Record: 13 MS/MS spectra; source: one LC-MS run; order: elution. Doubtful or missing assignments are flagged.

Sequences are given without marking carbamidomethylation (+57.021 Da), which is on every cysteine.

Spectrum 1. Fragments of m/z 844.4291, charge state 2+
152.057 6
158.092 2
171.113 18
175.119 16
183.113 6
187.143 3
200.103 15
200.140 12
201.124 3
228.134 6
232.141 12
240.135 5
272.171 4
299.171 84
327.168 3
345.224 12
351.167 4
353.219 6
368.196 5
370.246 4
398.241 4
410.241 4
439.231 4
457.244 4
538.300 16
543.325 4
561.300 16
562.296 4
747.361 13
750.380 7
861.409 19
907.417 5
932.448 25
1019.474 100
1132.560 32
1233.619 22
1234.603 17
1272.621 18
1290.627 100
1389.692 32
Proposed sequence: VAQVGTISANGESEIGR - almost certain
Organism: Ruegeria pomeroyi; Specificity: one end was not made by the enzyme
Fragment annotation: 158.092 = y1-NH3, 171.113 = b2, 175.119 = y1, 183.113 = internal IS-H2O, 200.103 = internal AQ, 200.140 = internal QV-CO, 201.124 = internal IS, 228.134 = internal QV, 232.141 = y2, 299.171 = b3, 345.224 = y3, 370.246 = a4, 398.241 = b4, 457.244 = y4-NH3, 538.300 = b6-H2O, 561.300 = y5, 747.361 = y7, 750.380 = y15-H2O^2, 861.409 = y8, 932.448 = y9, 1019.474 = y10, 1132.560 = y11, 1233.619 = y12, 1272.621 = y13-H2O, 1290.627 = y13, 1389.692 = y14

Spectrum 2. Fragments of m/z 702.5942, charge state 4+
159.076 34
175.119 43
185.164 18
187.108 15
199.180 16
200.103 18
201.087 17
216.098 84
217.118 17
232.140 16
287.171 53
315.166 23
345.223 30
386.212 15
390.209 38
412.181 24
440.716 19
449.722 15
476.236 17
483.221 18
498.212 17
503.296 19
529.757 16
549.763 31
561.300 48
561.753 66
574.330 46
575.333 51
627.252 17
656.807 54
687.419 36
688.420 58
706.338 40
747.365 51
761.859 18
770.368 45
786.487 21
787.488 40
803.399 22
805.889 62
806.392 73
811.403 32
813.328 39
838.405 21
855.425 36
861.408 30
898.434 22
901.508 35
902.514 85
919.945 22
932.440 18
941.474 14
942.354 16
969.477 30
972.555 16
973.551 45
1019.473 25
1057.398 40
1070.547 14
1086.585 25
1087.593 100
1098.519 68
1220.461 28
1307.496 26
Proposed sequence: unassigned

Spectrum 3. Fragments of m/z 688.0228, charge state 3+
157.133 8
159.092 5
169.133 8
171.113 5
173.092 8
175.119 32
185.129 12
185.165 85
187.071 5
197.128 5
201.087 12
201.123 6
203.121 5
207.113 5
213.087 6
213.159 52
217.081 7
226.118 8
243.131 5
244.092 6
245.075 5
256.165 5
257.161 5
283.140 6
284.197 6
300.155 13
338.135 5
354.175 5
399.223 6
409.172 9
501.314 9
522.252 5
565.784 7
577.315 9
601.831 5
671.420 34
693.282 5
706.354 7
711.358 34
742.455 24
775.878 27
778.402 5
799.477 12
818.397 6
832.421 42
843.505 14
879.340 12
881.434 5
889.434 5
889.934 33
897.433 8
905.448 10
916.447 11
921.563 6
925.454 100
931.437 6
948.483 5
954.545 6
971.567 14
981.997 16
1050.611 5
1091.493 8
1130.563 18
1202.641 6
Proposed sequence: VLADLEGANADQTAGINIVR + a sodium ion in place of a proton (+21.982 Da) (site open) - highly likely
Organism: Ruegeria pomeroyi
Fragment annotation: 157.133 = internal LA-CO, 171.113 = internal GI, 173.092 = internal TA, 175.119 = y1, 185.129 = internal LA, 185.165 = a2, 187.071 = internal AD, 213.159 = b2, 243.131 = internal LE, 257.161 = y2-NH3, 284.197 = b3, 300.155 = internal LAD, 399.223 = b4, 501.314 = y4, 671.420 = y6, 711.358 = y14^2, 742.455 = y7, 775.878 = y15^2, 832.421 = y16^2, 843.505 = y8, 889.934 = y17^2, 916.447 = y18-H2O^2, 925.454 = y18^2, 954.545 = y9-NH3, 971.567 = y9, 981.997 = y19^2, 1091.493 = b11

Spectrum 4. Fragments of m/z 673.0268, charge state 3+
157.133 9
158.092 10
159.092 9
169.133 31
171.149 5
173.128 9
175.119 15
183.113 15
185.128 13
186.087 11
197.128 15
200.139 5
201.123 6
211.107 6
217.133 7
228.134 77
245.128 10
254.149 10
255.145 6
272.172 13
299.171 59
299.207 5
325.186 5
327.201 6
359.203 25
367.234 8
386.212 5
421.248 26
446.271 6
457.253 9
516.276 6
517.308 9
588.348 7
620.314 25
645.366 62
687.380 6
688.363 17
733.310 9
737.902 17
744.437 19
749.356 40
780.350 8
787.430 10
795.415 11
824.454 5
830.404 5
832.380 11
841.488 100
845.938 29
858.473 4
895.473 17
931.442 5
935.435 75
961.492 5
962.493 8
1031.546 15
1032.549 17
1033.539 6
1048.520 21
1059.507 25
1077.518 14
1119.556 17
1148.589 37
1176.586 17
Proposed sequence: unknown

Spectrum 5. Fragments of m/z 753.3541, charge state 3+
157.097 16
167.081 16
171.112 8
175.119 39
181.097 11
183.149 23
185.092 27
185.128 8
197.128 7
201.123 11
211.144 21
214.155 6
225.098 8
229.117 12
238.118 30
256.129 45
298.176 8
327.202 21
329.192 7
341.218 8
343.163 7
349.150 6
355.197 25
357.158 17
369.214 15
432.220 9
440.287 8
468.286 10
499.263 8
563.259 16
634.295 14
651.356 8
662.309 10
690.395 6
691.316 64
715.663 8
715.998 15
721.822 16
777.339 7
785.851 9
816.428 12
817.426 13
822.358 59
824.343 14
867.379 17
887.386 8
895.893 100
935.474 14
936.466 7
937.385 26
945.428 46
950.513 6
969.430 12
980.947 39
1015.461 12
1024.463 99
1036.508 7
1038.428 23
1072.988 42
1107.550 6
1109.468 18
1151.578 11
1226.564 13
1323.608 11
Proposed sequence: no peptide assigned

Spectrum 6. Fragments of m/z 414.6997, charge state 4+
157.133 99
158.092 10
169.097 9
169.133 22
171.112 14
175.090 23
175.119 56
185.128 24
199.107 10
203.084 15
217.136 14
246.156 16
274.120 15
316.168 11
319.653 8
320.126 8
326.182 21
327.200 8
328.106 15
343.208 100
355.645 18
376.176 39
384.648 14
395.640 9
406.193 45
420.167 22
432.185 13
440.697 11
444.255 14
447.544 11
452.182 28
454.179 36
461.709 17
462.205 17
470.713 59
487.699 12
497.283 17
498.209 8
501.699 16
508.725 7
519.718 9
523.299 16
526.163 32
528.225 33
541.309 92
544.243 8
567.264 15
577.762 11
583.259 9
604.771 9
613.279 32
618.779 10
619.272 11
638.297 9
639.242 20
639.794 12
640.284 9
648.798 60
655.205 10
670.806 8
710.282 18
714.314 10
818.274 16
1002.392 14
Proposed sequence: ALMAAVDEYIPTPAR + a calcium ion in place of two protons (+37.947 Da) (site open) - highly likely
Organism: Ruegeria pomeroyi
Fragment annotation: 157.133 = a2, 158.092 = y1-NH3, 175.119 = y1, 185.128 = b2, 246.156 = y2, 274.120 = internal MAA, 316.168 = b3, 326.182 = y3-NH3, 343.208 = y3, 444.255 = y4, 523.299 = y5-H2O, 541.309 = y5, 670.806 = y12^2, 710.282 = b7, 1002.392 = b9

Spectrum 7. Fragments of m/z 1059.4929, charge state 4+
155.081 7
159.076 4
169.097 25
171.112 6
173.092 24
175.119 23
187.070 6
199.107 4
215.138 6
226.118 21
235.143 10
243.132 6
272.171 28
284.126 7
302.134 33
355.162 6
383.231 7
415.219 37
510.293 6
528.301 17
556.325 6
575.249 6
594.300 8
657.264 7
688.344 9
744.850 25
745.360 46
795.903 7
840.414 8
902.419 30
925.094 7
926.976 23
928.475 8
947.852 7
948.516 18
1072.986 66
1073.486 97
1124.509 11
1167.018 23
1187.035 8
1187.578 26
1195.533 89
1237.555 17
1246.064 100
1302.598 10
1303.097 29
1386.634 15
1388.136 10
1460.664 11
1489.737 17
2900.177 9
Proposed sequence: TAELLCGLETGEEGPAITGSTPEDLSDWDEQTSWGPARR at M+3 - highly likely
Organism: Ruegeria pomeroyi
Fragment annotation: 155.081 = b2-H2O, 159.076 = internal TG, 169.097 = internal PA, 171.112 = internal GL, 173.092 = b2, 175.119 = y1, 187.070 = internal GE, 199.107 = internal TP, 215.138 = internal IT, 226.118 = internal GPA, 243.132 = internal EL, 284.126 = b3-H2O, 302.134 = b3, 355.162 = internal EGPA, 383.231 = internal PAIT, 415.219 = b4, 510.293 = b5-H2O, 528.301 = b5, 556.325 = y5, 594.300 = y10^2, 688.344 = b6, 744.850 = y12^2, 745.360 = b7, 840.414 = b8-H2O, 902.419 = y15^2, 1072.986 = y18^2, 1073.486 = y18^2 iso1, 1167.018 = y20^2, 1187.035 = y21-NH3^2, 1187.578 = y10, 1195.533 = y21^2, 1237.555 = y22-NH3^2, 1246.064 = y22^2, 1302.598 = y11, 1386.634 = y25^2, 1460.664 = b14

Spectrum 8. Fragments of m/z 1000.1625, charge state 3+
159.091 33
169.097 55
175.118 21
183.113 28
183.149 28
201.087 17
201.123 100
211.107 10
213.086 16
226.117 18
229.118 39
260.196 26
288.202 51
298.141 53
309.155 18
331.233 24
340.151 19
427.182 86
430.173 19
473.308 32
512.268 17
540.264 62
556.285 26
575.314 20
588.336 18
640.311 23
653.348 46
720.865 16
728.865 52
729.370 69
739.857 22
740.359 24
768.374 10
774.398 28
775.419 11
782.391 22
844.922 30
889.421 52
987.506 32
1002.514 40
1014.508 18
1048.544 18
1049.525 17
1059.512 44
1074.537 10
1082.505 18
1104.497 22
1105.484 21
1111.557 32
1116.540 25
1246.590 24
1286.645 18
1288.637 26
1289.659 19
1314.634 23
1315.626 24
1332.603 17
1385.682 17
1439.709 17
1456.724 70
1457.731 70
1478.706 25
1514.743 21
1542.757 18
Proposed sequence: EVPAEELIWQDPIPAGTQIDADDAAALK with a sodium ion in place of a proton (+21.982 Da); the site is not settled - about even
Fragment annotation: 159.091 = imm W, 201.123 = a2, 211.107 = b2-H2O, 226.117 = internal PAG, 229.118 = b2, 260.196 = y2, 298.141 = internal PAE, 331.233 = y3, 427.182 = internal PAEE, 473.308 = y5, 540.264 = internal PAEEL, 588.336 = y6, 653.348 = internal PAEELI, 728.865 = y15^2, 729.370 = y15^2 iso1, 768.374 = b7, 774.398 = y8, 889.421 = y9, 1002.514 = y10, 1049.525 = b9-H2O, 1059.512 = y20^2, 1288.637 = y13, 1332.603 = b11, 1385.682 = y26^2, 1439.709 = y15-NH3, 1456.724 = y15, 1457.731 = y15 iso1, 1514.743 = a13, 1542.757 = b13

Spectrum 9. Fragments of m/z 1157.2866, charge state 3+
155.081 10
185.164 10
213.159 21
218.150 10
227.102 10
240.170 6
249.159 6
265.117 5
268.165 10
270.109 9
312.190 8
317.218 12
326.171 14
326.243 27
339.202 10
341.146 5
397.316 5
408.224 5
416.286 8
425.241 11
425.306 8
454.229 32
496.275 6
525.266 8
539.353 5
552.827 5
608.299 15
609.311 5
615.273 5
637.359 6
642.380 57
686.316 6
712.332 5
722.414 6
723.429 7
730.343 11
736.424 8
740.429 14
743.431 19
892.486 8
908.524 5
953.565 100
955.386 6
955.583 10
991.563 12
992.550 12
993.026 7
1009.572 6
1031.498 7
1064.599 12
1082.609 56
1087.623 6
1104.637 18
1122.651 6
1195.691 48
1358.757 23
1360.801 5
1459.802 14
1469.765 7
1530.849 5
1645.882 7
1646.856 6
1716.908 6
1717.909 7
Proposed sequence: VILVNSNPATIM[+15.9949]TDPGLADATYIEPITPEVVAK at M+1 - highly likely
Organism: Ruegeria pomeroyi
Fragment annotation: 155.081 = internal PG, 185.164 = a2, 213.159 = b2, 218.150 = y2, 227.102 = internal EP, 265.117 = internal TY, 268.165 = internal PGL, 270.109 = internal DPG, 312.190 = internal PIT, 317.218 = y3, 326.171 = internal PEV, 326.243 = b3, 339.202 = internal PGLA, 397.316 = a4, 416.286 = y4, 425.241 = internal PEVV, 425.306 = b4, 454.229 = internal PGLAD, 496.275 = internal PEVVA, 525.266 = internal PGLADA, 539.353 = b5, 637.359 = internal PITPEV, 642.380 = y6, 722.414 = b7-H2O, 740.429 = b7, 743.431 = y7, 908.524 = b9, 953.565 = y9, 991.563 = b10-H2O, 1009.572 = b10, 1064.599 = y10-H2O, 1082.609 = y10, 1104.637 = b11-H2O, 1122.651 = b11, 1195.691 = y11, 1358.757 = y12, 1459.802 = y13, 1530.849 = y14, 1645.882 = y15, 1716.908 = y16, 1717.909 = y16 iso1

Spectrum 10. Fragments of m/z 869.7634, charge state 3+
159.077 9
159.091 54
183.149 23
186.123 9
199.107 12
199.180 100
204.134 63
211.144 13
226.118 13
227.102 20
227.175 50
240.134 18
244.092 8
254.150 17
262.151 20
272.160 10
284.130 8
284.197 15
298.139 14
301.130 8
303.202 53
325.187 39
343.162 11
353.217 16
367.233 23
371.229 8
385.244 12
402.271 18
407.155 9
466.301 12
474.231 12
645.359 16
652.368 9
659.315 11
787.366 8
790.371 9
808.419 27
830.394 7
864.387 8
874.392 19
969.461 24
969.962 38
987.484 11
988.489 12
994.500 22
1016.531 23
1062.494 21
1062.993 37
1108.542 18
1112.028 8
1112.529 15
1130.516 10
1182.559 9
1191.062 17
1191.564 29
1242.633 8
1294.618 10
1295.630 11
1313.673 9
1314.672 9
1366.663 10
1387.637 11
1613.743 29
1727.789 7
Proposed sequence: LLGTVGEPINPEAWNWYNEVVGK plus a sodium ion in place of a proton (+21.982 Da), site not determined - highly likely
Organism: Ruegeria pomeroyi
Fragment annotation: 159.077 = internal GT, 159.091 = imm W, 183.149 = internal PI-CO, 186.123 = y2-H2O, 199.107 = internal EP-CO, 199.180 = a2, 204.134 = y2, 211.144 = internal PI, 227.102 = internal EP, 227.175 = b2, 244.092 = internal NE, 254.150 = internal LGT-H2O, 272.160 = internal LGT, 284.197 = b3, 301.130 = internal WN, 303.202 = y3, 325.187 = internal PIN, 343.162 = internal NEV, 367.233 = b4-H2O, 371.229 = internal LGTV, 385.244 = b4, 402.271 = y4, 407.155 = internal YNE, 466.301 = b5-H2O, 645.359 = y6, 652.368 = b7-H2O, 808.419 = y7, 864.387 = y14^2, 969.461 = y16^2, 969.962 = y16^2 iso1, 994.500 = y8, 1062.494 = y18^2, 1062.993 = y18^2 iso1, 1108.542 = y9, 1112.028 = y19^2, 1112.529 = y19^2 iso1, 1182.559 = y21-NH3^2, 1191.062 = y21^2, 1191.564 = y21^2 iso1, 1242.633 = b12, 1294.618 = y10, 1295.630 = y10 iso1, 1313.673 = b13, 1314.672 = b13 iso1, 1613.743 = y13, 1727.789 = y14

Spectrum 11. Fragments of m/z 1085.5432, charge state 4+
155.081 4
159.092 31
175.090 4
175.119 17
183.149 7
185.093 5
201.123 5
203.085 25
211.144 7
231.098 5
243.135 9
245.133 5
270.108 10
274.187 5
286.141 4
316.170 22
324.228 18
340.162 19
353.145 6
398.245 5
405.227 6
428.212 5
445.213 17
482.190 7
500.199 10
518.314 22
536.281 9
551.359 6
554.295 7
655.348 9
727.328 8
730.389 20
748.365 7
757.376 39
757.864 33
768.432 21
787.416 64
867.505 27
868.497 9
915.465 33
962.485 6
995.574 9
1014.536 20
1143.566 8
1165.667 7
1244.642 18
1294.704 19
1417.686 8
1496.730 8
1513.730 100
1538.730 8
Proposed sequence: AMLEPILVQGIEPGGQLTTTTEVENW[+15.9949]PGDTEVQGPDLMVR at M+2 - about even or AMLEPILVQGIEP[+15.9949]GGQLTTTTEVENWPGDTEVQGPDLMVR at M+2 - about even
Organism: Ruegeria pomeroyi
Fragment annotation for the leading candidate: 155.081 = internal PG, 159.092 = imm W, 175.090 = a2, 175.119 = y1, 183.149 = internal PI-CO, 203.085 = b2, 211.144 = internal PI, 231.098 = internal TE, 243.135 = internal LE, 245.133 = internal ML, 270.108 = internal PGD, 274.187 = y2, 316.170 = b3, 324.228 = internal PIL, 340.162 = internal PGGQ, 405.227 = y3, 428.212 = internal QGIE, 445.213 = b4, 500.199 = internal PGDTE, 518.314 = y4, 551.359 = internal PILVQ, 554.295 = internal PGGQLT, 655.348 = b6, 730.389 = y6, 748.365 = y14-H2O^2, 757.376 = y14^2, 768.432 = b7, 787.416 = y7, 867.505 = b8, 915.465 = y8, 995.574 = b9, 1014.536 = y9, 1143.566 = y10, 1165.667 = b11, 1244.642 = y11, 1294.704 = b12, 1496.730 = y14-NH3, 1513.730 = y14

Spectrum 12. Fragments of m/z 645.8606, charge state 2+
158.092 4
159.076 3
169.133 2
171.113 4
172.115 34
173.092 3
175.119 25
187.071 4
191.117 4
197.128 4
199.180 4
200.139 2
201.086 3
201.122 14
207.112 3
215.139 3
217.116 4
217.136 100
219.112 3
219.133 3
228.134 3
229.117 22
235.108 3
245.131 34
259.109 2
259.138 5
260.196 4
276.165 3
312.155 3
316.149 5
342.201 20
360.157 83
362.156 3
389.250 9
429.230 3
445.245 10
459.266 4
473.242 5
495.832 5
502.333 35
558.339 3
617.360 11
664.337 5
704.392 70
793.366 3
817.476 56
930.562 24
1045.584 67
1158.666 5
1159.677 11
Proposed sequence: MLDLLSDILTR at M+1 - almost certain
Organism: Ruegeria pomeroyi
Fragment annotation: 158.092 = y1-NH3, 175.119 = y1, 197.128 = internal LT-H2O, 201.122 = internal LS, 215.139 = internal LT, 217.136 = a2, 229.117 = internal LD, 245.131 = b2, 259.138 = y2-NH3, 276.165 = y2, 316.149 = internal LSD, 342.201 = internal LDL, 360.157 = b3, 389.250 = y3, 429.230 = internal DLLS, 445.245 = a4, 473.242 = b4, 502.333 = y4, 617.360 = y5, 704.392 = y6, 817.476 = y7, 930.562 = y8, 1045.584 = y9, 1158.666 = y10, 1159.677 = y10 iso1

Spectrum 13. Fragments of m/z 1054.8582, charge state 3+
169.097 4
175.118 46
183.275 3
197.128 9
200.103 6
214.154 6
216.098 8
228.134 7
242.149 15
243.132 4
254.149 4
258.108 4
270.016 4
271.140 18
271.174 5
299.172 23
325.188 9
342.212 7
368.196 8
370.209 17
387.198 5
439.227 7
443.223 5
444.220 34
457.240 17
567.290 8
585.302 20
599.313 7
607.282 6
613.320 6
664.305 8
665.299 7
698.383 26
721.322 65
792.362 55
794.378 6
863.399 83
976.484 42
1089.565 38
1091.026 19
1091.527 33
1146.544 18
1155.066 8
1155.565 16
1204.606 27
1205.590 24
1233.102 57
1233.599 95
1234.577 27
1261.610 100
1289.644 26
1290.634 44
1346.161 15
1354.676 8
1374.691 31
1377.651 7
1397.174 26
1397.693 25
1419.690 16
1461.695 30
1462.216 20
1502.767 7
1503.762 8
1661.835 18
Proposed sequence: AAVGASQIGVQGIDELEQIGDLLAAGGYGPDR + a sodium ion in place of a proton (+21.982 Da) (site open) - highly likely
Organism: Ruegeria pomeroyi
Fragment annotation: 175.118 = y1, 200.103 = internal AAG, 214.154 = a3, 216.098 = internal SQ, 228.134 = internal VQ, 242.149 = b3, 243.132 = internal EL, 258.108 = internal EQ, 271.174 = a4, 299.172 = b4, 342.212 = a5, 370.209 = b5, 387.198 = y3, 439.227 = b6-H2O, 444.220 = y4, 457.240 = b6, 567.290 = b7-H2O, 585.302 = b7, 607.282 = y5, 664.305 = y6, 698.383 = b8, 721.322 = y7, 792.362 = y8, 863.399 = y9, 976.484 = y10, 1089.565 = y11, 1091.026 = y21^2, 1091.527 = y21^2 iso1, 1146.544 = y22-NH3^2, 1155.066 = y22^2, 1155.565 = y22^2 iso1, 1204.606 = y12, 1233.102 = y24^2, 1233.599 = y24^2 iso1, 1261.610 = y13, 1289.644 = b14, 1374.691 = y14, 1397.174 = y27^2, 1502.767 = y15, 1503.762 = y15 iso1

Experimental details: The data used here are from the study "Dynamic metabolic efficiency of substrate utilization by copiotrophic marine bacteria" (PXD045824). Species in the dataset: Alteromonas macleodii and Ruegeria pomeroyi DSS-3. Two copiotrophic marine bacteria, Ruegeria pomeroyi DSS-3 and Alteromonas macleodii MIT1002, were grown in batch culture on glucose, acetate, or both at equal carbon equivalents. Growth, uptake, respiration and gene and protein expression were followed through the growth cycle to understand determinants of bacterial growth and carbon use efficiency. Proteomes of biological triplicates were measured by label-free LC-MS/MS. Conditions of this sample: strain: DSS-3; material: cells; medium: acetate. The sample was digested using trypsin. MS used: Orbitrap Fusion.